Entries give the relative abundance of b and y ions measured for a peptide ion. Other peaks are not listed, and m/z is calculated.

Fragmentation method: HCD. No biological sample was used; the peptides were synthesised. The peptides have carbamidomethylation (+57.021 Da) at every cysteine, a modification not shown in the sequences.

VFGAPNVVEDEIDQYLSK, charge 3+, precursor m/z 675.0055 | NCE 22
147.113/25.00% y1
234.145/56.25% y2
247.144/18.75% b2
304.166/12.50% b3
347.229/18.75% y3
375.203/18.75% b4
433.735/12.50% y7^2+
510.292/18.75% y4
586.298/18.75% b6
620.291/12.50% y10^2+
638.351/37.50% y5
685.367/100.00% b7
753.378/87.50% y6
784.435/37.50% b8
824.907/31.25% y14^2+
866.462/43.75% y7
888.936/18.75% y16^2+
913.478/18.75% b9
995.504/12.50% y8
1028.505/12.50% b10
1110.531/37.50% y9
1157.547/37.50% b11
1239.574/50.00% y10
1338.642/12.50% y11

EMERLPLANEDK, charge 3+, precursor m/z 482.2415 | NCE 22
147.113/2.00% y1
253.116/2.00% y4^2+
261.090/2.00% b2
262.140/8.00% y2
288.635/7.00% y5^2+
330.163/1.00% b5^2+
378.689/4.00% b6^2+
391.182/3.00% y3
393.703/45.00% y7^2+
450.245/3.00% y8^2+
505.225/32.01% y4
528.296/9.00% y9^2+
546.234/1.00% b4
576.262/100.00% y5
592.817/35.01% y10^2+
658.337/6.00% y11^2+
659.318/8.00% b5
689.346/45.00% y6
786.399/37.99% y7

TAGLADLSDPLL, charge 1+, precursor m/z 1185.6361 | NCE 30
173.092/44.43% b2
230.114/33.33% b3
342.239/100.00% y3
343.198/51.86% b4
414.235/44.43% b5
529.262/88.87% b6
642.346/37.04% b7
729.378/22.22% b8
844.405/33.33% b9
1054.542/33.33% b11